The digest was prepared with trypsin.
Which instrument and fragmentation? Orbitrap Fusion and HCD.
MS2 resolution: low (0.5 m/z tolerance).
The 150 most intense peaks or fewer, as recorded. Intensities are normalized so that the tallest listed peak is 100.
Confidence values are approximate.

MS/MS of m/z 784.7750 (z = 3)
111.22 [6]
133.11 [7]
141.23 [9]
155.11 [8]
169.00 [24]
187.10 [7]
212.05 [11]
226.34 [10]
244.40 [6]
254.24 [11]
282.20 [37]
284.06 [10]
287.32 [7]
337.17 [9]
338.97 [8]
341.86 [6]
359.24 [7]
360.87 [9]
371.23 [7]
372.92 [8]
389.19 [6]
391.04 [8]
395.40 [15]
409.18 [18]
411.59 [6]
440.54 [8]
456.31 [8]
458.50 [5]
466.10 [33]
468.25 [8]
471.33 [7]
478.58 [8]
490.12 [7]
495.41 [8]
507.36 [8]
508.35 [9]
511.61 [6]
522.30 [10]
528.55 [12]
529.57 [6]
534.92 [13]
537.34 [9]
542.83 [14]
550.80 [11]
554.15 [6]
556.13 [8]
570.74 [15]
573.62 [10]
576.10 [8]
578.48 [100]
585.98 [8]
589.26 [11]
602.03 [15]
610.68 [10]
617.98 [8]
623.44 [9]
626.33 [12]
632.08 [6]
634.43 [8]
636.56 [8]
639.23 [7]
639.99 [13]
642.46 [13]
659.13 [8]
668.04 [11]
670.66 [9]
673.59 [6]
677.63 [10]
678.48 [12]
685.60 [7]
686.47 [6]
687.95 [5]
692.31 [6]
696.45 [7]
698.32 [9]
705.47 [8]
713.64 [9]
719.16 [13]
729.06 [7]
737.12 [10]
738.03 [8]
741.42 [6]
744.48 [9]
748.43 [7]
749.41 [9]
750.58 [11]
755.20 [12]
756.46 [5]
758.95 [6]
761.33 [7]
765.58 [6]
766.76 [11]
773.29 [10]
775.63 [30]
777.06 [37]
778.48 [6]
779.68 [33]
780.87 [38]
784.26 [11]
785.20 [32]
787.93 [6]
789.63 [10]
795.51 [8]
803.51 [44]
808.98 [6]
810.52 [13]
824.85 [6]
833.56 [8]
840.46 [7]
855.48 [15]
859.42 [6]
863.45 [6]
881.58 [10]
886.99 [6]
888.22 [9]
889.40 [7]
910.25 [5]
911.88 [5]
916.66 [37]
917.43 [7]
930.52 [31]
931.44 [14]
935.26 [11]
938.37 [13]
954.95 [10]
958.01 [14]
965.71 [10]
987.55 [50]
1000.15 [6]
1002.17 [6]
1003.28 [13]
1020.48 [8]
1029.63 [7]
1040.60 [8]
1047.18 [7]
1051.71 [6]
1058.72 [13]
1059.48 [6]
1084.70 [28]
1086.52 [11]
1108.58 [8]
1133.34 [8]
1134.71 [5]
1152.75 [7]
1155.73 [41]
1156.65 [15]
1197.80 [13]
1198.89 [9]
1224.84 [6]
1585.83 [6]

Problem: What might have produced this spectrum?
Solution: LPDPVPALIPALPAGPC[Carbamidomethyl]TVNAIR
Reliability: 99%

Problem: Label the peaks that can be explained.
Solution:
359.24 y3
456.31 y4-NH3
466.10 y8++
522.30 b5
542.83 b11++
578.48 y11++
670.66 y13++
673.59 y6
719.16 y14++
775.63 y15++
803.51 b8
833.56 y7
840.46 b17++
930.52 y8
931.44 y8 13C
965.71 y19++
987.55 y9
1040.60 y10-H2O
1058.72 y10
1084.70 b11
1155.73 y11
1156.65 y11 13C
1197.80 b12
1198.89 b12 13C

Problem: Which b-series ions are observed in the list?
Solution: b5, b8, b11, b12 and b17.